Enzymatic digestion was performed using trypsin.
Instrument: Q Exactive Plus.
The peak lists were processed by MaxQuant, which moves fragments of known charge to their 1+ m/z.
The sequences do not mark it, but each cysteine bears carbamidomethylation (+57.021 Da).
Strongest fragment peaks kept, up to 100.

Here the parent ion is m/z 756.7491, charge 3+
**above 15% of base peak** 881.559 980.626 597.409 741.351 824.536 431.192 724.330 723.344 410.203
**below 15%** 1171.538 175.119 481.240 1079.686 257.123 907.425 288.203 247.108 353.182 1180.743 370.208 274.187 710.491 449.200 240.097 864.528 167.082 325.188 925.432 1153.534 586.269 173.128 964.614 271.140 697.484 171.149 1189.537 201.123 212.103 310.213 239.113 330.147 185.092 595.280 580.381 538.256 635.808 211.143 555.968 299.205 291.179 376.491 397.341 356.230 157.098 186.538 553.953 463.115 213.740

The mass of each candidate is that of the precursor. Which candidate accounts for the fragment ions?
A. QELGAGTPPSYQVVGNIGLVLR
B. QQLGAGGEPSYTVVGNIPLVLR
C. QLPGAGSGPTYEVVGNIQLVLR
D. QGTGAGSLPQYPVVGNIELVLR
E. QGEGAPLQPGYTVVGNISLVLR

The peptide is QQLGAGGEPSYTVVGNIPLVLR (B). b and y ions matched to peaks: 2 for A, 15 for B, 2 for C, 2 for D and 2 for E.

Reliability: 99%
Assignments: 175.119 is y1 +R, 288.203 is y2 +L, 597.409 is y5 +PLV, 299.205 is y5^2, 710.491 is y6 +I, 824.536 is y7 +N, 881.559 is y8 +G, 980.626 is y9 +V, 1079.686 is y10 +V, 1180.743 is y11 +T, 257.123 is b2 +QQ, 370.208 is b3 +L, 741.351 is b8, 925.432 is b10 +PS, 1189.537 is b12 +YT, 580.381 is y5-NH3, 864.528 is y8-NH3, 239.113 is b2-H2O, 240.097 is b2-NH3, 353.182 is b3-NH3, 410.203 is b4-NH3, 481.240 is b5-NH3, 538.256 is b6-NH3, 595.280 is b7-NH3, 723.344 is b8-H2O, 724.330 is b8-NH3, 907.425 is b10-H2O, 1171.538 is b12-H2O, 157.098 is VG internal, 167.082 is PS-H2O internal, 173.128 is TV-CO internal, 185.092 is PS internal, 201.123 is TV internal, 211.143 is IP internal, 271.140 is VGN internal, 310.213 is PLV internal, 325.188 is NIP internal, 449.200 is PSYT internal